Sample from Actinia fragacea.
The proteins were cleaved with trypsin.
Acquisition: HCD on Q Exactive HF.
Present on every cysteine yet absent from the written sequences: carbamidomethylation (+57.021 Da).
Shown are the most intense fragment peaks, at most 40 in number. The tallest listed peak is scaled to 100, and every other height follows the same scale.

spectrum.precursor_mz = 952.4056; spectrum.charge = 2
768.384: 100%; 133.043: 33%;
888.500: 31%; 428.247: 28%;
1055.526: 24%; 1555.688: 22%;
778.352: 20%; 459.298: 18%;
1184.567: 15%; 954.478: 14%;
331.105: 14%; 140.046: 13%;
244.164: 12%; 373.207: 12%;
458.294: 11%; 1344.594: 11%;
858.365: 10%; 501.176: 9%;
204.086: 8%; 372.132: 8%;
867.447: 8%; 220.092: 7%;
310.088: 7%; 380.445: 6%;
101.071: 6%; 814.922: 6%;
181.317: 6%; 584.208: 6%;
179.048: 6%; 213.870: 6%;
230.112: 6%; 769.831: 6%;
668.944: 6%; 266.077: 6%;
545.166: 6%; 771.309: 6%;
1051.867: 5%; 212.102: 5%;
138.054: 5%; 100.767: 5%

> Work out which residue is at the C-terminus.
K, lysine.

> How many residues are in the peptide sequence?
Length: 17 residues.

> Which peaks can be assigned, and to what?
244.16 y2 +PK; 428.25 y4 +PS; 768.38 y7 +PNE; 867.45 y8 +V; 954.48 y9 +S; 1055.53 y10 +T; 1184.57 y11 +E; 1344.59 y12 +C; 1555.69 y14 +PN; 778.35 y14 2+; 858.37 y15 2+ +C; 769.83 y14-NH3 2+; 331.11 b3-H2O; 212.10 int. PN; 372.13 int. CPN; 133.04 immonium C(cam)

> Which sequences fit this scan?
1) STCPNCETSVPNEPSPK | 99%

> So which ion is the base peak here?
m/z 768.384 is identified as y7, representing the last 7 residues (PNEPSPK), charge 1+.